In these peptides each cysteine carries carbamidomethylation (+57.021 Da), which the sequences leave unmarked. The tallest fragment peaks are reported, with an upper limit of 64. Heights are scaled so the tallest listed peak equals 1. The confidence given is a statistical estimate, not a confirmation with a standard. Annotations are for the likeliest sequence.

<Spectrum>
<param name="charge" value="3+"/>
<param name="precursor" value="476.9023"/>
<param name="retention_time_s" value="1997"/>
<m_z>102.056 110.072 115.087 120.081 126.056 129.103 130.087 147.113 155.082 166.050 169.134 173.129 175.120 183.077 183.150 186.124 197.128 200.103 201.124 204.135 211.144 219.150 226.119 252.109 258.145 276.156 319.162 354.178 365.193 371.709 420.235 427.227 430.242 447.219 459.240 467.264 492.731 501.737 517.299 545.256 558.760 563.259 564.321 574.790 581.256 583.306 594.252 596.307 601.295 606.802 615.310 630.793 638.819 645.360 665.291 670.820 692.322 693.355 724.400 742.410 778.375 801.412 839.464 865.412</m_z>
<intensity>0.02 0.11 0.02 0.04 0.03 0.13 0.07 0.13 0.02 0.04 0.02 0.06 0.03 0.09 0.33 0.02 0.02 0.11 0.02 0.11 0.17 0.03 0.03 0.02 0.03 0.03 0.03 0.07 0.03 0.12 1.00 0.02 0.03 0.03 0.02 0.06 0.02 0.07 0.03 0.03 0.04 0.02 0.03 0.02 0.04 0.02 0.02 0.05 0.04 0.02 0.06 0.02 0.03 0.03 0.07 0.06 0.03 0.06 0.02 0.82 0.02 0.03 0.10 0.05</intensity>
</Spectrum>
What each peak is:
mz,ion
147.113,y1 +K
204.135,y2 +G
319.162,y3 +N(deam)
447.219,y4 +Q
594.252,y5 +M(ox)
665.291,y6 +A
778.375,y7 +I
865.412,y8 +S
501.737,y9^2 +H
558.760,y10^2 +N
615.310,y11^2 +I
200.103,b2 +AQ
427.227,b4 +IN
129.103,y1-H2O
130.087,y1-NH3
186.124,y2-H2O
601.295,y6-CH4SO
801.412,y8-CH4SO
492.731,y9-H2O^2
583.306,y11-CH4SO^2
670.820,y12-NH3^2
183.077,b2-NH3
365.193,int(INH)
110.072,H immonium
Possible sequences:
* AQINHSIAM(ox)QN(deam)GK, near certain, 99%
Monoisotopic mass: 1427.6827 Da
Mass error: +1.6 ppm
Intensity explained: 28%
Species: Homo sapiens
Measured neutral mass: 1427.685 Da
Residues whose order the peaks leave open: A1-Q2

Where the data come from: Organism(s): Homo sapiens. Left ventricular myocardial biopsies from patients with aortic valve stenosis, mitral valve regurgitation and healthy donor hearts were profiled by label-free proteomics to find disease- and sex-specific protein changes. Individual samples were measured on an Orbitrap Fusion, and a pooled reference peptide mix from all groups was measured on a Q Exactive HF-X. Conditions of this sample: run type: pooled QC; method: Q Exactive HF-X, label-free data-dependent acquisition, unfractionated. The protease used was trypsin. The method of fragmentation was HCD.